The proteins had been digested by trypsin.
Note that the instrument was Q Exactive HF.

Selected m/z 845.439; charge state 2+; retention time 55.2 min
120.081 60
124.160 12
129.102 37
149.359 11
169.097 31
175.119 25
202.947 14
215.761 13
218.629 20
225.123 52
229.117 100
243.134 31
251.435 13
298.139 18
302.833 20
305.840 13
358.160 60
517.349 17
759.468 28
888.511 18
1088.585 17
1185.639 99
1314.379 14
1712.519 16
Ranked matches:
1. (ac)-SIDFPAEEELTLKR (uncertain, 50%)
2. (ac)-SIDFPAEEEITLKR (uncertain, 50%)
Assignments, assuming the first: imm(F) 120.08, internal-PA 169.10, y1 175.12, b2-18 225.12, internal-ID 229.12, b2 243.13, internal-PAE 298.14, b3 358.16, y4 517.35, y6 759.47, y7 888.51, y9 1088.59, y10 1185.64